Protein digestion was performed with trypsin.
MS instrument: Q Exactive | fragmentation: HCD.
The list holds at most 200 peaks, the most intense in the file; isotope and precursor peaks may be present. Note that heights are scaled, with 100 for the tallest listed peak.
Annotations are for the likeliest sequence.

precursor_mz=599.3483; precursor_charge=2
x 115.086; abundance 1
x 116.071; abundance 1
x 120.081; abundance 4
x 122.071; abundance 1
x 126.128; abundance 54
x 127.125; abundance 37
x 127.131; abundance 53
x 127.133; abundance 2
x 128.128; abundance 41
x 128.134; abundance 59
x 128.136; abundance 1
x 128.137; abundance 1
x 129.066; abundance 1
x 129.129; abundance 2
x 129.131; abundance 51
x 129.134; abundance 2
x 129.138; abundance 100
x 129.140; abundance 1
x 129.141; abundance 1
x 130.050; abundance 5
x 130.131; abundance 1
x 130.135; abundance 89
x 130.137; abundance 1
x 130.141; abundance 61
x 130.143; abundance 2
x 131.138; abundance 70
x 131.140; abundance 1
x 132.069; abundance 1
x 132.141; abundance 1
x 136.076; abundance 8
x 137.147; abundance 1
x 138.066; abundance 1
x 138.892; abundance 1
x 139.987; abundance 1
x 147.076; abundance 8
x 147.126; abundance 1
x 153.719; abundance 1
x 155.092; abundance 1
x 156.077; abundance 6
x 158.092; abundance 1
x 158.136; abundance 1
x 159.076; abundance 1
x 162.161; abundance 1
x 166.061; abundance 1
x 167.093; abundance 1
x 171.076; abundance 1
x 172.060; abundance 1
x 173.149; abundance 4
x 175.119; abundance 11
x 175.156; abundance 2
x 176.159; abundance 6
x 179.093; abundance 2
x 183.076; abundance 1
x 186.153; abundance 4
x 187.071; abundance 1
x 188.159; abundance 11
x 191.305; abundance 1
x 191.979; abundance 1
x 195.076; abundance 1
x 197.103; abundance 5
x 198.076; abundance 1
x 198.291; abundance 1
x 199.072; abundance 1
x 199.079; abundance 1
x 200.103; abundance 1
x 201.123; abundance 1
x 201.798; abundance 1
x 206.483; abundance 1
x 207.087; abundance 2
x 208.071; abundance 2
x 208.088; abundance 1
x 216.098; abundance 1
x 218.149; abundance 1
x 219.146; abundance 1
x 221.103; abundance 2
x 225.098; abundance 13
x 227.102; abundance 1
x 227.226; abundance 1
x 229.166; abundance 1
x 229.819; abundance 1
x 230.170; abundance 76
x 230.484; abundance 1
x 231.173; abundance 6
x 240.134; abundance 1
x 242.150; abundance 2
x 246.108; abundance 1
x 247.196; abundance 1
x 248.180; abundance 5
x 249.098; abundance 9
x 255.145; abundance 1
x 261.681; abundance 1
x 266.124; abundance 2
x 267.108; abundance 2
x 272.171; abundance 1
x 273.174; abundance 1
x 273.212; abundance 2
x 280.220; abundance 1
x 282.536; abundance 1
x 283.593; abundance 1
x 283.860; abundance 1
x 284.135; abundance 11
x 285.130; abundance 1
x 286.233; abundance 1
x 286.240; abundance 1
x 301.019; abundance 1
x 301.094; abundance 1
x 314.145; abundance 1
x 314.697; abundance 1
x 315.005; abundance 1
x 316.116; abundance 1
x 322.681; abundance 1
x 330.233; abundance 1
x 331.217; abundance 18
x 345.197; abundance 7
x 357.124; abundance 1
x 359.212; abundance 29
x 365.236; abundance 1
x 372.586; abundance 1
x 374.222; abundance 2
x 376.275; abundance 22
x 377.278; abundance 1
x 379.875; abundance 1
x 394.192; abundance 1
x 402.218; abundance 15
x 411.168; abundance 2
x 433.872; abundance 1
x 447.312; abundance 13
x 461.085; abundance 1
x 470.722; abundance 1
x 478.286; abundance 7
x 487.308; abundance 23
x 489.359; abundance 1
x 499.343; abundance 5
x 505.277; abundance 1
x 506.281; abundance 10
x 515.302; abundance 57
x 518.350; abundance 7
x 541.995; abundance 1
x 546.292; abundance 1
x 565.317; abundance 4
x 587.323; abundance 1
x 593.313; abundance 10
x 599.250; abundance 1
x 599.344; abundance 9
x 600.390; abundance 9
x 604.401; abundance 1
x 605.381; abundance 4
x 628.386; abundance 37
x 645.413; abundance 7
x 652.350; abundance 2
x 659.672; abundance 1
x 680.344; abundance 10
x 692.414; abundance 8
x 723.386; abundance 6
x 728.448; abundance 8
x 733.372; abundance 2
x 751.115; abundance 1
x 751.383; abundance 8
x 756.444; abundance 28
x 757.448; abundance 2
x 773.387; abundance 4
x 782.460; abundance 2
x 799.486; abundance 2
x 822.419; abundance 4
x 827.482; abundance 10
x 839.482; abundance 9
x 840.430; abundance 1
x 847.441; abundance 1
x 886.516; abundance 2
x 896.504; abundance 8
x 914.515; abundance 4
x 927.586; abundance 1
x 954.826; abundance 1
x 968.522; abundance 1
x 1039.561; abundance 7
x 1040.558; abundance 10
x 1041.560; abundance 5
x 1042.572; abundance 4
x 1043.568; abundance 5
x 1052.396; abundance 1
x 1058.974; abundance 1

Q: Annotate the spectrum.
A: reporter (129.138); reporter (130.135); intact tag (230.170); reporter (131.138); reporter (130.141); reporter (128.134); reporter (126.128); reporter (127.131); reporter (129.131); reporter (128.128); reporter (127.125); b1 (359.212); y1 (376.275); a1 (331.217); y2 (447.312); b3 (593.313); b2 (506.281); b4 (680.344); p^2 (599.344); y6 (839.482); y5 (692.414); b5 (751.383); a2 (478.286); y3 (518.350); intact tag+i (231.173); a5 (723.386); y4 (605.381); b6 (822.419); imm(F) (120.081); a3 (565.317); a4 (652.350); reporter (129.134); reporter (130.143); b5-18 (733.372); reporter (129.129); reporter (127.133); reporter (129.140); y1+i (377.278); reporter+i (132.141); reporter (128.137); reporter (131.140); reporter (130.137); reporter (130.131); reporter (129.141); int SSA (246.108); reporter (128.136)

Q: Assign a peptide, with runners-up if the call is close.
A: [+229.1629]-EFSSAAK[+229.1629]
Estimated confidence: 0.99

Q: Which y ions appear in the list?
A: y1, y2, y3, y4, y5 and y6.

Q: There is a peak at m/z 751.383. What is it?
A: The peak at m/z 751.383 is b5: the first 5 residues (EFSSA), charge 1+.

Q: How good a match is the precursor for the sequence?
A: Error in ppm: +1.1 (calculated m/z 599.3476).